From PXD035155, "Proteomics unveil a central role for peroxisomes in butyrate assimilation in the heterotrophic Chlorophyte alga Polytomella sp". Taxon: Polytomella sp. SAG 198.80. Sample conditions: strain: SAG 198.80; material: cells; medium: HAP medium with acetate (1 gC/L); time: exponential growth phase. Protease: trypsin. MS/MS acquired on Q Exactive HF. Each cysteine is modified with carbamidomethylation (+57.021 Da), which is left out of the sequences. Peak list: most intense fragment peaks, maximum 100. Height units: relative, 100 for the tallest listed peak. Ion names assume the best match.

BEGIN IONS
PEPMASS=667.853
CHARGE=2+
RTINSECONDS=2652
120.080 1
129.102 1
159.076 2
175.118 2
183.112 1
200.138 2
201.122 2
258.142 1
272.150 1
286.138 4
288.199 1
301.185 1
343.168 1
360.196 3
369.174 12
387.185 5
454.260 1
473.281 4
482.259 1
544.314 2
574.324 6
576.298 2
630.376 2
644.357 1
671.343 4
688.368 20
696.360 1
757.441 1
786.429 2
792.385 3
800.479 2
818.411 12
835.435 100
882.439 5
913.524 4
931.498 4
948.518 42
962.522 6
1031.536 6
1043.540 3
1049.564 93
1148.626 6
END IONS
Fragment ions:
  175.118 y1 +R
  360.196 y3 +AN
  473.281 y4 +L
  574.324 y5 +T
  688.368 y6 +N
  835.435 y7 +F
  948.518 y8 +I
  1049.564 y9 +T
  1148.626 y10 +V
  286.138 b3 +DAV
  387.185 b4 +T
  343.168 y3-NH3
  671.343 y6-NH3
  818.411 y7-NH3
  931.498 y8-NH3
  369.174 b4-H2O
  482.259 b5-H2O
  159.076 a2
  258.142 a3
  183.112 VT-H2O internal
  201.122 VT internal
  120.080 imm. F
Possible sequences:
  DAVTIFNTLANR - secure, 99%
Modified residues: none | Calculated mass: 1333.6990 Da | Share of listed intensity explained: 87% | Cleavages seen: 9 of 11 | Observed mass: 1333.691 Da | Stretches of unproven order: D1-A2, A10-N11